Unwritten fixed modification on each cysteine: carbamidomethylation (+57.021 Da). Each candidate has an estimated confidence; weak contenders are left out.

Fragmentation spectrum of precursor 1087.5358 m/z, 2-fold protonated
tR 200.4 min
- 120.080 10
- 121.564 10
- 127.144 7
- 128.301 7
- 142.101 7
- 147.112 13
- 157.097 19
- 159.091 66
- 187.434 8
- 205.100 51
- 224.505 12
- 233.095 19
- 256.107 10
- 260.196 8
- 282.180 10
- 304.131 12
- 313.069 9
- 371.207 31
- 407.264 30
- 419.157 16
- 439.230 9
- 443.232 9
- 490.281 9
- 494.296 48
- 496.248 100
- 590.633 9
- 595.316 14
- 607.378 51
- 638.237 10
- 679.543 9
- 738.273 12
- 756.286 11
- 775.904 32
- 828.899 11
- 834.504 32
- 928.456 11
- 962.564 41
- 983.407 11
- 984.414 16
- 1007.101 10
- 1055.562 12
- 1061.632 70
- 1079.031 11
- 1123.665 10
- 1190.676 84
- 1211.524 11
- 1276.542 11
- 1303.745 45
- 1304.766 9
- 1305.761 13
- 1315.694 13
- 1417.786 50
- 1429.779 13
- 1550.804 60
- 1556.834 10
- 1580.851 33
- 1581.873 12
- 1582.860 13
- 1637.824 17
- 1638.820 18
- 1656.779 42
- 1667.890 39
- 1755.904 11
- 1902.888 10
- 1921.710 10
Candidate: TMADSSYNLEVQNILSFLK as its M+1 isotope - 90%
Monoisotopic mass: 2172.0773 Da
Share of listed intensity explained: 50%
Backbone bonds with an ion: 16 of 18
Source protein: Fermitin family homolog 2 (FERMT2, Q96AC1)
Taxon: Homo sapiens
Labelled peaks:
147.112  y1 +K
260.196  y2 +L
407.264  y3 +F
494.296  y4 +S
607.378  y5 +L
834.504  y7 +NI
962.564  y8 +Q
1061.632  y9 +V
1190.676  y10 +E
1303.745  y11 +L
1417.786  y12 +N
1580.851  y13 +Y
1667.890  y14 +S
233.095  b2 +TM
304.131  b3 +A
419.157  b4 +D
756.286  b7 +SSY
983.407  b9 +NL
1211.524  b11 +EV
738.273  b7-H2O
205.100  a2
120.080  immonium F
984.414  b9 M+1

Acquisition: Taxon: Homo sapiens. Recorded for this sample: material: cells; strain: 143B.TK- and its rho0 derivative (mixed); method: SILAC labelling, Q Exactive; silac mix: rho0 cells versus parental 143B.TK- cells; fraction: pH 5. Protein cleavage by trypsin. Method used for fragmentation: HCD.